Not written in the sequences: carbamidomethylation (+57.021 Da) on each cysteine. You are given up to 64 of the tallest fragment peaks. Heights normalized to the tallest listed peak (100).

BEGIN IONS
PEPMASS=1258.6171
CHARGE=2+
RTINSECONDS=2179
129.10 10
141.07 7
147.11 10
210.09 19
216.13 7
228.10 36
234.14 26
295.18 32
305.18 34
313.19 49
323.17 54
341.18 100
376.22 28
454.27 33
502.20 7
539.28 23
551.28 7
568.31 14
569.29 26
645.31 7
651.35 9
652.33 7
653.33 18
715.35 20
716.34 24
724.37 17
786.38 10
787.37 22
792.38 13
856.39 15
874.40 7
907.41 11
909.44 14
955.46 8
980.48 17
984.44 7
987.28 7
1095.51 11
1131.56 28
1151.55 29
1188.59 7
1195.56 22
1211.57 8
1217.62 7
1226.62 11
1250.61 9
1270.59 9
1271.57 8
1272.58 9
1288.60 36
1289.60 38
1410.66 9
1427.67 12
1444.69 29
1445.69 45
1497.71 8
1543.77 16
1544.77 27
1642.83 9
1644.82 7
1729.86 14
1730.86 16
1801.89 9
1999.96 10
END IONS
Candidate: (+43.01)-GGSIINMASVVGVHGNAGQANYAASK
P(correct): 0.75
Not ruled out: -
Precursor neutral mass: 2515.220 Da
Fragment ions: y1 (147.11), y2 (234.14), y3 (305.18), y4 (376.22), y5 (539.28), y6 (653.33), y7 (724.37), y9 (909.44), y10 (980.48), y12 (1151.55), y13 (1288.60), y15 (1444.69), y16 (1543.77), y17 (1642.83), y18 (1729.86), b7 (716.34), b8 (787.37), b9 (874.40), y1-H2O (129.10), y2-H2O (216.13), y13-H2O (1270.59), y13-NH3 (1271.57), y15-NH3 (1427.67), b9-H2O (856.39), b10-H2O (955.46), y13-NH3 iso1 (1272.58), y13 iso1 (1289.60), y15 iso1 (1445.69), y16 iso1 (1544.77), y18 iso1 (1730.86)

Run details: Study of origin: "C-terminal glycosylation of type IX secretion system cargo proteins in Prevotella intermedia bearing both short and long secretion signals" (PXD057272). The sample material stems from Prevotella intermedia ATCC 25611 = DSM 20706. The sample: strain: ATCC 25611; medium: brain-heart infusion and tryptic soy broth with hemin, vitamin K and cysteine; time: 24 h growth. enzyme=trypsin. The peptides were measured on Orbitrap Fusion Lumos.